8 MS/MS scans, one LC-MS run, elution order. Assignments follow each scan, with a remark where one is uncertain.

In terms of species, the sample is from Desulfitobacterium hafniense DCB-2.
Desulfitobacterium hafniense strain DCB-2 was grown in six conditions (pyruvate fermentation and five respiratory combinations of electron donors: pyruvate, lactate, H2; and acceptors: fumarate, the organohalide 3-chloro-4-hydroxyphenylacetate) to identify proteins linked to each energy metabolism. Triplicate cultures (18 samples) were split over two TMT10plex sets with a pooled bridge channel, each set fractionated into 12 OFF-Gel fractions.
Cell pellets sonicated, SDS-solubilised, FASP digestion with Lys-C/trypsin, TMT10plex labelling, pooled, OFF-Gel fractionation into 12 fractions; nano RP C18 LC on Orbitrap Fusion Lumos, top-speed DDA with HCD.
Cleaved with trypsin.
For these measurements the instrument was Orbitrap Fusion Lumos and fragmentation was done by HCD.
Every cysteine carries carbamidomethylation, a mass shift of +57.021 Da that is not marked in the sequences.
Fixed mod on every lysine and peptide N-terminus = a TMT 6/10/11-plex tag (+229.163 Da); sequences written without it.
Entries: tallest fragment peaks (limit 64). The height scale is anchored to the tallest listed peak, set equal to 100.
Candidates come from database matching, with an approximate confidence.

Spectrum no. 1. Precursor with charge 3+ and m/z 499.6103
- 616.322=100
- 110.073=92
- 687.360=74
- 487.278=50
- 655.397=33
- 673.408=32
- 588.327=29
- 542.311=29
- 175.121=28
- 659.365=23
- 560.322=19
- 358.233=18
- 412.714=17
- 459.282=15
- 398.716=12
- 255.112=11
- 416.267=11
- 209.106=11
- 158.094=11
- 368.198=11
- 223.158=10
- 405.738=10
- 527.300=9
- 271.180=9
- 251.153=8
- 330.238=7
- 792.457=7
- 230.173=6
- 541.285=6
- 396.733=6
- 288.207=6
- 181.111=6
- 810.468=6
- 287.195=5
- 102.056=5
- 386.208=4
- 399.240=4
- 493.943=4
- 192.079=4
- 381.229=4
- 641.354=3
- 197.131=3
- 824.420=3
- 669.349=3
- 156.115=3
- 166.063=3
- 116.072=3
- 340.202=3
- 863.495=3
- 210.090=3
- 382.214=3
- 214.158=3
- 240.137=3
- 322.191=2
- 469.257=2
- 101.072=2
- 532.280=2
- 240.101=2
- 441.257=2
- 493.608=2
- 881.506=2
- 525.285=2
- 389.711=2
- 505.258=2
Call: unidentified

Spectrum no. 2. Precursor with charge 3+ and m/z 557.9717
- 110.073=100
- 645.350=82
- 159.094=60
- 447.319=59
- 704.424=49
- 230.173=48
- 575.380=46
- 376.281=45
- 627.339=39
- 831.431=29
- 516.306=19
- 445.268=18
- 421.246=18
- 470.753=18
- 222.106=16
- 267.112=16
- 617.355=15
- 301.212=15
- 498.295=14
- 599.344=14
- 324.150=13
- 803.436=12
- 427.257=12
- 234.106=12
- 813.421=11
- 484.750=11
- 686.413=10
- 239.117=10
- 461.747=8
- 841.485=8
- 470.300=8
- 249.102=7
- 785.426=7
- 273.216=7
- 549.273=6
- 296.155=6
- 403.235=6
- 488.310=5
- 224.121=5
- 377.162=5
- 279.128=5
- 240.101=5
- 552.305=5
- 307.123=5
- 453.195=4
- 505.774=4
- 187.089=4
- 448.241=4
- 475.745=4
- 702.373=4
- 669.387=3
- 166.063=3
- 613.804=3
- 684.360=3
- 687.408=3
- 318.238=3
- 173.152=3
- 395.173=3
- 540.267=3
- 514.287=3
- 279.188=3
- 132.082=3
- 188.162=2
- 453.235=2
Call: no reliable match

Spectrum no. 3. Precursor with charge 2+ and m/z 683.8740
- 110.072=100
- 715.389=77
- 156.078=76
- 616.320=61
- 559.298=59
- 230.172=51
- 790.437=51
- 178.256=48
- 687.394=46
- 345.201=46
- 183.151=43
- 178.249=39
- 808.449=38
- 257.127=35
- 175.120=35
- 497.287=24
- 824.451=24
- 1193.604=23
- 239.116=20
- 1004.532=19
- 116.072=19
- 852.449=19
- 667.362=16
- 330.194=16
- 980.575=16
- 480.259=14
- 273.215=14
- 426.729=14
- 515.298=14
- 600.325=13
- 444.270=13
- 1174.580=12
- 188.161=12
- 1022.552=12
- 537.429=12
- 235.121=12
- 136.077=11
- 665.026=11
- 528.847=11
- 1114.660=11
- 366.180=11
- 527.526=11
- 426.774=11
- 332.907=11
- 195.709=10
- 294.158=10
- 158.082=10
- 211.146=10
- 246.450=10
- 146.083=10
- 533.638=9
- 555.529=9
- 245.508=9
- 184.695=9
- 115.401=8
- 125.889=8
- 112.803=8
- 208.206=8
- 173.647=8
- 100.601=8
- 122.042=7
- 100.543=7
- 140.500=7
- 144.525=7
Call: DVDGVHP[Oxidation]INR (likely)
Peak identities:
- 110.072=100 = immonium H
- 715.389=77 = b5
- 156.078=76 = n/a
- 616.320=61 = b4
- 559.298=59 = b3
- 230.172=51 = cleaved tag
- 790.437=51 = n/a
- 178.256=48 = n/a
- 687.394=46 = a5
- 345.201=46 = b1
- 183.151=43 = n/a
- 178.249=39 = n/a
- 808.449=38 = y7
- 257.127=35 = n/a
- 175.120=35 = y1
- 497.287=24 = y4-18
- 824.451=24 = a6
- 1193.604=23 = n/a
- 239.116=20 = n/a
- 1004.532=19 = y9-18
- 116.072=19 = n/a
- 852.449=19 = b6
- 667.362=16 = n/a
- 330.194=16 = n/a
- 980.575=16 = n/a
- 480.259=14 = n/a
- 273.215=14 = n/a
- 426.729=14 = b6^2+
- 515.298=14 = y4
- 600.325=13 = n/a
- 444.270=13 = b2
- 1174.580=12 = n/a
- 188.161=12 = n/a
- 1022.552=12 = y9
- 537.429=12 = n/a
- 235.121=12 = n/a
- 136.077=11 = n/a
- 665.026=11 = n/a
- 528.847=11 = n/a
- 1114.660=11 = n/a
- 366.180=11 = n/a
- 527.526=11 = n/a
- 426.774=11 = n/a
- 332.907=11 = n/a
- 195.709=10 = n/a
- 294.158=10 = int(GVH)
- 158.082=10 = n/a
- 211.146=10 = n/a
- 246.450=10 = n/a
- 146.083=10 = n/a
- 533.638=9 = n/a
- 555.529=9 = n/a
- 245.508=9 = n/a
- 184.695=9 = n/a
- 115.401=8 = n/a
- 125.889=8 = n/a
- 112.803=8 = n/a
- 208.206=8 = n/a
- 173.647=8 = n/a
- 100.601=8 = n/a
- 122.042=7 = n/a
- 100.543=7 = n/a
- 140.500=7 = n/a
- 144.525=7 = n/a

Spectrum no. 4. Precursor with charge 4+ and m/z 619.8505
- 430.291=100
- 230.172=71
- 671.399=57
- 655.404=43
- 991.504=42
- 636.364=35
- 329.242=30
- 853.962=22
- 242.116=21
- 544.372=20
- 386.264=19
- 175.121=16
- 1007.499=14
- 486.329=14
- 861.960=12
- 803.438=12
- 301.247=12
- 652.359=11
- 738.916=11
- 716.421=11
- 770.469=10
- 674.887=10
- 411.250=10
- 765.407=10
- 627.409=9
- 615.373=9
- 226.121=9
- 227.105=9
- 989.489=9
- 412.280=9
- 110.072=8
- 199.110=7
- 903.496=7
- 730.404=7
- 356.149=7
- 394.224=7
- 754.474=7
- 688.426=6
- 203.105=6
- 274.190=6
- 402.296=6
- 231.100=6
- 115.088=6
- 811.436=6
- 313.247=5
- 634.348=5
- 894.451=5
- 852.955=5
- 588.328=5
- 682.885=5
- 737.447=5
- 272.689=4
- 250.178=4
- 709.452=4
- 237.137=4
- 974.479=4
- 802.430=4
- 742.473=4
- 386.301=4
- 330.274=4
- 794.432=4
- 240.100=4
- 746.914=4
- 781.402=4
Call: VTP[Oxidation]QVTEQKPEEPQHVR (toss-up) or VTPQVTEQKP[Oxidation]EEPQHVR (long shot)
Peak identities (top candidate):
- 430.291=100 = b2
- 230.172=71 = cleaved tag
- 671.399=57 = b4
- 655.404=43 = n/a
- 991.504=42 = y8
- 636.364=35 = y5
- 329.242=30 = b1
- 853.962=22 = y12^2+
- 242.116=21 = int(P[Oxidation]Q)
- 544.372=20 = n/a
- 386.264=19 = n/a
- 175.121=16 = y1
- 1007.499=14 = n/a
- 486.329=14 = int(QK)
- 861.960=12 = n/a
- 803.438=12 = y11^2+
- 301.247=12 = a1
- 652.359=11 = n/a
- 738.916=11 = y10^2+
- 716.421=11 = int(TEQK)
- 770.469=10 = b5
- 674.887=10 = y9^2+
- 411.250=10 = y3
- 765.407=10 = y6
- 627.409=9 = n/a
- 615.373=9 = int(EQK)
- 226.121=9 = int(PQ)
- 227.105=9 = int(PE)
- 989.489=9 = n/a
- 412.280=9 = b2-18
- 110.072=8 = immonium H
- 199.110=7 = int(PE-28)
- 903.496=7 = y13^2+
- 730.404=7 = y10-17^2+
- 356.149=7 = int(PEE)
- 394.224=7 = y3-17
- 754.474=7 = n/a
- 688.426=6 = n/a
- 203.105=6 = int(TE-28)
- 274.190=6 = y2
- 402.296=6 = a2
- 231.100=6 = int(TE)
- 115.088=6 = n/a
- 811.436=6 = n/a
- 313.247=5 = n/a
- 634.348=5 = n/a
- 894.451=5 = y7
- 852.955=5 = n/a
- 588.328=5 = n/a
- 682.885=5 = n/a
- 737.447=5 = n/a
- 272.689=4 = n/a
- 250.178=4 = n/a
- 709.452=4 = n/a
- 237.137=4 = int(HV)
- 974.479=4 = y8-17
- 802.430=4 = n/a
- 742.473=4 = a5
- 386.301=4 = n/a
- 330.274=4 = n/a
- 794.432=4 = y11-18^2+
- 240.100=4 = n/a
- 746.914=4 = n/a
- 781.402=4 = n/a

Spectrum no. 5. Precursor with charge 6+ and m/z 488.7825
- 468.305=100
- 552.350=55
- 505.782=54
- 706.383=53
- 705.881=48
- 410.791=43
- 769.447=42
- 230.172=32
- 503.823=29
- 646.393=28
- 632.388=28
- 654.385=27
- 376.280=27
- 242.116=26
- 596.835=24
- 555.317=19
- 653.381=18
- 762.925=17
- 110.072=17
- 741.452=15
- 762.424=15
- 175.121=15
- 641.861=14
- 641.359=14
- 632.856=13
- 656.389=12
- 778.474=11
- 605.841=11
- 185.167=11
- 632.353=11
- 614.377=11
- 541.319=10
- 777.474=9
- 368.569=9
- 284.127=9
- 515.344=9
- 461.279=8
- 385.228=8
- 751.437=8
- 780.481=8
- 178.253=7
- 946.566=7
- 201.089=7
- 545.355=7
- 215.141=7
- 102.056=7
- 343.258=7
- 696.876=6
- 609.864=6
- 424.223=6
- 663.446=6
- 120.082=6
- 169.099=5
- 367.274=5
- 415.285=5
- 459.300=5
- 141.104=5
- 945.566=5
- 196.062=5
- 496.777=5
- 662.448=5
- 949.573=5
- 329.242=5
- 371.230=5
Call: LTTSHP[Oxidation]QVTAELVSDPADSKK (likely)
Peak identities:
- 468.305=100 = y4^2+
- 552.350=55 = y6^2+
- 505.782=54 = b7^2+
- 706.383=53 = b11^2+ isotope
- 705.881=48 = b11^2+
- 410.791=43 = y3^2+
- 769.447=42 = b5
- 230.172=32 = cleaved tag
- 503.823=29 = y5^2+
- 646.393=28 = n/a
- 632.388=28 = b4
- 654.385=27 = n/a
- 376.280=27 = y1
- 242.116=26 = int(P[Oxidation]Q)
- 596.835=24 = b9-18^2+
- 555.317=19 = b8^2+
- 653.381=18 = y8^2+
- 762.925=17 = b12^2+ isotope
- 110.072=17 = immonium H
- 741.452=15 = a5
- 762.424=15 = b12^2+
- 175.121=15 = n/a
- 641.861=14 = b10^2+ isotope
- 641.359=14 = b10^2+
- 632.856=13 = b10-18^2+ isotope
- 656.389=12 = n/a
- 778.474=11 = n/a
- 605.841=11 = b9^2+
- 185.167=11 = n/a
- 632.353=11 = b10-18^2+
- 614.377=11 = b4-18
- 541.319=10 = n/a
- 777.474=9 = n/a
- 368.569=9 = y6^3+
- 284.127=9 = int(DPA)
- 515.344=9 = n/a
- 461.279=8 = n/a
- 385.228=8 = b5^2+
- 751.437=8 = b5-18
- 780.481=8 = n/a
- 178.253=7 = n/a
- 946.566=7 = n/a
- 201.089=7 = int(AE)
- 545.355=7 = b3
- 215.141=7 = n/a
- 102.056=7 = immonium E
- 343.258=7 = b1
- 696.876=6 = b11-18^2+
- 609.864=6 = y7^2+
- 424.223=6 = n/a
- 663.446=6 = n/a
- 120.082=6 = n/a
- 169.099=5 = int(PA)
- 367.274=5 = y2^2+
- 415.285=5 = n/a
- 459.300=5 = y4-18^2+
- 141.104=5 = int(PA-28)
- 945.566=5 = n/a
- 196.062=5 = n/a
- 496.777=5 = b7-18^2+
- 662.448=5 = n/a
- 949.573=5 = n/a
- 329.242=5 = n/a
- 371.230=5 = n/a

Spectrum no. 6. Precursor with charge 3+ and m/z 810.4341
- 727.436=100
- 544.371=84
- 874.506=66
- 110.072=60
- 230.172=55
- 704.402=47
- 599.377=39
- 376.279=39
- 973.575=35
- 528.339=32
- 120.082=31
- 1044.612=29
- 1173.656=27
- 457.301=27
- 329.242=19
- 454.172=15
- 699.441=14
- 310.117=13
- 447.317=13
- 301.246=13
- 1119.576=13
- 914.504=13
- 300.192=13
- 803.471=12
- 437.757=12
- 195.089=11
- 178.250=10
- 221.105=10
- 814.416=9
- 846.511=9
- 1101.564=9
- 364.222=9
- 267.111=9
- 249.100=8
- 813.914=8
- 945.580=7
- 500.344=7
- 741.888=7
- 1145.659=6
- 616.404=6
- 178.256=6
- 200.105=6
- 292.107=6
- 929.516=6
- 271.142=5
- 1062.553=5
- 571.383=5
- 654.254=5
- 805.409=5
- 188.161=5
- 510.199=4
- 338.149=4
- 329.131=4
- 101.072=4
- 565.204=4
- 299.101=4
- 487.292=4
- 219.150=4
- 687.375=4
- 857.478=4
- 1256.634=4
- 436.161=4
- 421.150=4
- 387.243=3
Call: none found

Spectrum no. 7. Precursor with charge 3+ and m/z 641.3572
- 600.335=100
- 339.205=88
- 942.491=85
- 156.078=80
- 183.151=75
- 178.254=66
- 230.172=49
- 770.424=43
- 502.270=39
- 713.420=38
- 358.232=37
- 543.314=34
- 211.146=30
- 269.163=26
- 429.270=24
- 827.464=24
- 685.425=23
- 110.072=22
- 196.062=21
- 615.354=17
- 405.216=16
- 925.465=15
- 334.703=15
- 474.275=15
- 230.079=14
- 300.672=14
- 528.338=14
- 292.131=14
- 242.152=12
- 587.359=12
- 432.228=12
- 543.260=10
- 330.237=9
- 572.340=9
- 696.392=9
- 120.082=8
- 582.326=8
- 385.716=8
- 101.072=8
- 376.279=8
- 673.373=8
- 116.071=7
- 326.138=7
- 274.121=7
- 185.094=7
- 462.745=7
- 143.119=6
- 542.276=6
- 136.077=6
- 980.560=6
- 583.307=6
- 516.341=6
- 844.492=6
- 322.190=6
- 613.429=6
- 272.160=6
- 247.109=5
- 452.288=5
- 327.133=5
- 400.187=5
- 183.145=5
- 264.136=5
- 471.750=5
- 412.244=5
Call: QANGLNDPIPLQYLH (near certain)
Mods: only the fixed ones; Protein match: Binding-protein-dependent transport systems inner membrane component (Dhaf_0454, B8G1Z8); Specificity: one end was not made by the enzyme; Order not shown by the fragments: P8-I9, L11-Q12
Peak identities:
- 600.335=100 = b4
- 339.205=88 = int(PLQ)
- 942.491=85 = b7
- 156.078=80 = y1
- 183.151=75 = int(PI-28)
- 178.254=66 = n/a
- 230.172=49 = cleaved tag
- 770.424=43 = y6
- 502.270=39 = int(PLQY)
- 713.420=38 = b5
- 358.232=37 = b1
- 543.314=34 = b3
- 211.146=30 = int(PI)
- 269.163=26 = y2
- 429.270=24 = b2
- 827.464=24 = b6
- 685.425=23 = a5
- 110.072=22 = immonium H
- 196.062=21 = n/a
- 615.354=17 = int(PLQYL)
- 405.216=16 = int(LQY)
- 925.465=15 = b7-17
- 334.703=15 = n/a
- 474.275=15 = n/a
- 230.079=14 = int(ND)
- 300.672=14 = n/a
- 528.338=14 = n/a
- 292.131=14 = int(QY)
- 242.152=12 = int(LQ)
- 587.359=12 = n/a
- 432.228=12 = y3
- 543.260=10 = y4-17
- 330.237=9 = a1
- 572.340=9 = a4
- 696.392=9 = b5-17
- 120.082=8 = n/a
- 582.326=8 = b4-18
- 385.716=8 = y6^2+
- 101.072=8 = immonium Q
- 376.279=8 = n/a
- 673.373=8 = y5
- 116.071=7 = n/a
- 326.138=7 = n/a
- 274.121=7 = n/a
- 185.094=7 = n/a
- 462.745=7 = n/a
- 143.119=6 = n/a
- 542.276=6 = y4-18
- 136.077=6 = immonium Y
- 980.560=6 = y8
- 583.307=6 = b4-17
- 516.341=6 = n/a
- 844.492=6 = n/a
- 322.190=6 = n/a
- 613.429=6 = n/a
- 272.160=6 = n/a
- 247.109=5 = n/a
- 452.288=5 = int(IPLQ)
- 327.133=5 = int(NDP)
- 400.187=5 = int(GLND)
- 183.145=5 = n/a
- 264.136=5 = int(QY-28)
- 471.750=5 = n/a
- 412.244=5 = b2-17

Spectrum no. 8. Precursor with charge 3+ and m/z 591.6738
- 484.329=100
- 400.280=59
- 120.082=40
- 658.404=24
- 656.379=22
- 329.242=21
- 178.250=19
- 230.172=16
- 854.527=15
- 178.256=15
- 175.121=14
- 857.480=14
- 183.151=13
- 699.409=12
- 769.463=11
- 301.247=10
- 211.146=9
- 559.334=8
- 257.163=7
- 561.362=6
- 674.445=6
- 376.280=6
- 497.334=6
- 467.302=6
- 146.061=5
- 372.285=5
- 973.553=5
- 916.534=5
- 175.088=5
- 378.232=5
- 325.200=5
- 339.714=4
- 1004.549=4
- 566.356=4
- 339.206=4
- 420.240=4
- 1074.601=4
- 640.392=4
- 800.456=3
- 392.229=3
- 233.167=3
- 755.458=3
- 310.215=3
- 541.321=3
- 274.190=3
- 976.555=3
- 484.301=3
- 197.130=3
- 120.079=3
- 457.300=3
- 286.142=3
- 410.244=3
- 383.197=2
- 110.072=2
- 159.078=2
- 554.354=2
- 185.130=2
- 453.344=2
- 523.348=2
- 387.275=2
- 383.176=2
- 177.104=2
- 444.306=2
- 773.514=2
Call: VAPW[Oxidation]TGFLGDPIVR (likely)
Peak identities:
- 484.329=100 = y4
- 400.280=59 = b2
- 120.082=40 = immonium F
- 658.404=24 = n/a
- 656.379=22 = y6
- 329.242=21 = b1
- 178.250=19 = n/a
- 230.172=16 = cleaved tag
- 854.527=15 = n/a
- 178.256=15 = n/a
- 175.121=14 = y1
- 857.480=14 = b6
- 183.151=13 = int(PI-28)
- 699.409=12 = b4
- 769.463=11 = y7
- 301.247=10 = a1
- 211.146=9 = int(PI)
- 559.334=8 = n/a
- 257.163=7 = y2-17
- 561.362=6 = n/a
- 674.445=6 = n/a
- 376.280=6 = n/a
- 497.334=6 = b3
- 467.302=6 = y4-17
- 146.061=5 = n/a
- 372.285=5 = a2
- 973.553=5 = y9
- 916.534=5 = y8
- 175.088=5 = n/a
- 378.232=5 = n/a
- 325.200=5 = n/a
- 339.714=4 = n/a
- 1004.549=4 = b7
- 566.356=4 = n/a
- 339.206=4 = n/a
- 420.240=4 = n/a
- 1074.601=4 = y10
- 640.392=4 = n/a
- 800.456=3 = b5
- 392.229=3 = n/a
- 233.167=3 = n/a
- 755.458=3 = n/a
- 310.215=3 = int(PIV)
- 541.321=3 = n/a
- 274.190=3 = y2
- 976.555=3 = a7
- 484.301=3 = n/a
- 197.130=3 = n/a
- 120.079=3 = n/a
- 457.300=3 = n/a
- 286.142=3 = int(LGD)
- 410.244=3 = n/a
- 383.197=2 = int(LGDP)
- 110.072=2 = n/a
- 159.078=2 = int(TG)
- 554.354=2 = n/a
- 185.130=2 = n/a
- 453.344=2 = n/a
- 523.348=2 = n/a
- 387.275=2 = y3
- 383.176=2 = n/a
- 177.104=2 = n/a
- 444.306=2 = n/a
- 773.514=2 = n/a